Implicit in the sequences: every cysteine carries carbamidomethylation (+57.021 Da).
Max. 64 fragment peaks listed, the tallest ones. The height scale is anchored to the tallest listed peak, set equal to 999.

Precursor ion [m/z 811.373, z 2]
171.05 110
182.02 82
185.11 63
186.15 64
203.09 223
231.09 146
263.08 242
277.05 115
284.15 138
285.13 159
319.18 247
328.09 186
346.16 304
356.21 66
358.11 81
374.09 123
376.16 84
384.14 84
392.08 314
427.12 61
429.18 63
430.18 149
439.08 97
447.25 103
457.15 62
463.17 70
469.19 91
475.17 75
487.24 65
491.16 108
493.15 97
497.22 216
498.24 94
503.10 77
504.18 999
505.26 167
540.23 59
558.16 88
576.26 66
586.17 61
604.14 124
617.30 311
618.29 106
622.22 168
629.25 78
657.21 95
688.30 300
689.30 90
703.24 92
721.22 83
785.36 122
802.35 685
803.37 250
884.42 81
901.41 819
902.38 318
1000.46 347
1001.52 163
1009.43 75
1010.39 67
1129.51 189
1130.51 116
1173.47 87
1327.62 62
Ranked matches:
#1 TEDM(ox)EVVNAIGQGDK (0.99)
Mods: oxidation on M4
Elemental formula: C65H108N18O28S
Calculated monoisotopic mass: 1620.7301 Da
Intensity explained: 59%
Bonds covered: 10 of 14
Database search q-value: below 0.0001
Neutral mass: 1620.731 Da
Order not shown by the fragments: T1-E2, V7-N8, G13-K15
Assignments: a2 = 203.09; b2 = 231.09; y3 = 319.18; b3-H2O = 328.09; b3 = 346.16; y4-H2O = 429.18; y4-NH3 = 430.18; y4 = 447.25; b4-H2O = 475.17; y5-NH3 = 487.24; b4 = 493.15; y5 = 504.18; y5 M+1 = 505.26; b5-H2O = 604.14; y6 = 617.30; y6 M+1 = 618.29; b5 = 622.22; y7 = 688.30; y7 M+1 = 689.30; b6-H2O = 703.24; b6 = 721.22; y8-NH3 = 785.36; y9-NH3 = 884.42; y9 = 901.41; y9 M+1 = 902.38; y10 = 1000.46; y10 M+1 = 1001.52; y11 = 1129.51; y11 M+1 = 1130.51

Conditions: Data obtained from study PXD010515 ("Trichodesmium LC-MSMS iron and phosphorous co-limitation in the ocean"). Sampled organism(s): Trichodesmium erythraeum IMS101. Sample conditions: strain: IMS101. Proteins were proteolysed with trypsin. Note that the instrument was Orbitrap Fusion. Expect fragment mass errors of up to 0.5 m/z.